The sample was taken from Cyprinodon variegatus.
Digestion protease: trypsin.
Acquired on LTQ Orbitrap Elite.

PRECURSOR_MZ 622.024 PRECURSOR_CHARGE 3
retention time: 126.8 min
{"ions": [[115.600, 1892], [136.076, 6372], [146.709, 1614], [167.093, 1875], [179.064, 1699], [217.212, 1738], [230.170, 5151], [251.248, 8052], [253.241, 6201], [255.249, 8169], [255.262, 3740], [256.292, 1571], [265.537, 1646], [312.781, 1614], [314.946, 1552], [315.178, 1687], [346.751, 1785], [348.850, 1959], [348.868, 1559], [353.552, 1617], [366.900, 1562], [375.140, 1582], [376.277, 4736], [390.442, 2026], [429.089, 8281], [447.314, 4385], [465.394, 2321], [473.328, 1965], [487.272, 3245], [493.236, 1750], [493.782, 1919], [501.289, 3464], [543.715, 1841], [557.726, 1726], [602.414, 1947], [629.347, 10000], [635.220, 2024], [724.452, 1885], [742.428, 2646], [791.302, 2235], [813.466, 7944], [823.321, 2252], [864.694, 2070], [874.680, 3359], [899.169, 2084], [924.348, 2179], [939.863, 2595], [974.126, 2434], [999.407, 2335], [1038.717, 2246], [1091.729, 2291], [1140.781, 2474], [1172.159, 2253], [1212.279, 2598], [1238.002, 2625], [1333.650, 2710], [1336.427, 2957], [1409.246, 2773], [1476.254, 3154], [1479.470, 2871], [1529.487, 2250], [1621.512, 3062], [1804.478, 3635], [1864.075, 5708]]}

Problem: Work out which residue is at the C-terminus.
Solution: K (lysine).

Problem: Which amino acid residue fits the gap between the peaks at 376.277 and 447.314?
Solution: The separation is 71.037, consistent with alanine (A) at residue mass 71.037.

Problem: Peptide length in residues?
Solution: 13 residues in total.

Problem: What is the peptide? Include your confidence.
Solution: [TMT6plex]-AEAQLAYELQAAK[TMT6plex]
Probability: 0.99

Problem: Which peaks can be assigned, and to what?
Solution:
mz,ion
376.277,y1
447.314,y2
501.289,b3
629.347,b4
742.428,b5
813.466,b6
136.076,immonium Y
230.170,cleaved tag

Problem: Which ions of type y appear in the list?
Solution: y1 and y2.

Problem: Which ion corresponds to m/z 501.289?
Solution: The peak at m/z 501.289 belongs to b3, i.e. the first 3 residues (AEA), charge 1+.

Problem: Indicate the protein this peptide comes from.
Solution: Flotillin (FLOT2, A0A3Q2CZG6), residues 235 to 247.